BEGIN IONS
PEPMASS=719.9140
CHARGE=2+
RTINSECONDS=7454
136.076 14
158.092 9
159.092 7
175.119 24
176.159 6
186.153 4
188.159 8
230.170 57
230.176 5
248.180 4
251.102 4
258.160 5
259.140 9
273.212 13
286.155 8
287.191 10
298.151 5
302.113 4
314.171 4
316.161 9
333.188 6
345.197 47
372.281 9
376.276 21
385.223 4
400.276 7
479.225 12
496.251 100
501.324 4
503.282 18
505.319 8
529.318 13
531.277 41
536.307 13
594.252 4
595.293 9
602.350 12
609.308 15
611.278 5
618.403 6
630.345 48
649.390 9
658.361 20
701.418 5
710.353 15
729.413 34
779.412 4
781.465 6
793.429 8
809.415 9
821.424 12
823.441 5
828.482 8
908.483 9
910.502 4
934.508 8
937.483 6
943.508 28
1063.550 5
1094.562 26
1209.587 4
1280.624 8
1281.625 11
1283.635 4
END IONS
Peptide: (+229.16)-GLEEYLEK(+229.16)
ID confidence: 0.99
Modified residues: a TMT 6/10/11-plex tag on the N-terminus and a TMT 6/10/11-plex tag on K8
Elemental formula: C60[13C]8H109N11[15N]2O20
Calculated mass: 1437.8121 Da
Precursor error: +0.9 ppm
Bonds covered: 7 of 7
Residues the ladder does not order: none
Fragment annotation:
376.276	y(1)
505.319	y(2)
618.403	y(3)
781.465	y(4)
910.502	y(5)
287.191	b(1)
400.276	b(2)
529.318	b(3)
658.361	b(4)
821.424	b(5)
934.508	b(6)
1063.550	b(7)
372.281	a(2)
501.324	a(3)
793.429	a(5)
136.076	immonium Y
230.170	tag ion
Another precursor seems to contribute: (+229.16)-DWVVVDYGTR [z=2] - y(1) 175.119, y(3) 333.188, y(4) 496.251, b(2) 531.277, y(5) 611.278, b(3) 630.345, b(4) 729.413, y(7) 809.415, b(5) 828.482, y(8) 908.483, b(6) 943.508, y(9) 1094.562

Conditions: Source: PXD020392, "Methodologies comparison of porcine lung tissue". Sample species: Sus scrofa domesticus. Lung proteins extracted by boiling in SDS/NP-40 lysis buffer, BCA and in-gel quantitation, TMT 11-plex labelling, peptide fractionation, Orbitrap LC-MS with MS2, SPS-MS3 or RTS-MS3 acquisition. Sample conditions: material: lung tissue; tmt mix: control and hydrogen sulfide inhalation lung samples; fraction: fraction 4. Proteins were proteolysed with trypsin. Peptides were fragmented with HCD and the spectra were recorded on Orbitrap Fusion Lumos.